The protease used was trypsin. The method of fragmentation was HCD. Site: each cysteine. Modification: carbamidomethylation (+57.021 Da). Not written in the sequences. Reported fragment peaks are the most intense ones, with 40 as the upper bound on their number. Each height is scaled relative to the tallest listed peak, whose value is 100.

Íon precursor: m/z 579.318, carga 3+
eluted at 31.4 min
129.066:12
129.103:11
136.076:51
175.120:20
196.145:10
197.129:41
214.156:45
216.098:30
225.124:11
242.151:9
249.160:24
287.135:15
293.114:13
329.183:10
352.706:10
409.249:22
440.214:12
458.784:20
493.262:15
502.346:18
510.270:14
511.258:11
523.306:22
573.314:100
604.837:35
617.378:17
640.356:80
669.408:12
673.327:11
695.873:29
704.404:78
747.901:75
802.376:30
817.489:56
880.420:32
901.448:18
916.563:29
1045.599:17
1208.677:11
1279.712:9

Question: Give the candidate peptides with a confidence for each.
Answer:
- QISQAYEVLSDAKKR (prob. 99%)

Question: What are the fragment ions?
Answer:
- 175.12: y(1)
- 502.35: y(4)
- 617.38: y(5)
- 704.40: y(6)
- 352.71: y(6)++
- 817.49: y(7)
- 409.25: y(7)++
- 916.56: y(8)
- 458.78: y(8)++
- 1045.60: y(9)
- 523.31: y(9)++
- 1208.68: y(10)
- 604.84: y(10)++
- 1279.71: y(11)
- 640.36: y(11)++
- 747.90: y(13)++
- 242.15: b(2)
- 329.18: b(3)
- 695.87: y(12)-NH3++
- 225.12: b(2)-NH3
- 440.21: b(4)-NH3
- 510.27: b(5)-H2O
- 511.26: b(5)-NH3
- 673.33: b(6)-H2O
- 802.38: b(7)-H2O
- 901.45: b(8)-H2O
- 214.16: a(2)
- 573.31: parent-H2O+++
- 216.10: internal-SQ
- 287.14: internal-SQA
- 293.11: internal-YE
- 136.08: immonium Y

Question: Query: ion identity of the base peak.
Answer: m/z 573.314: parent-H2O+++, the whole peptide after loss of water.

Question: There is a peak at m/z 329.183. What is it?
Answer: The signal at m/z 329.183 is annotated b(3): the first 3 residues (QIS), charge 1+.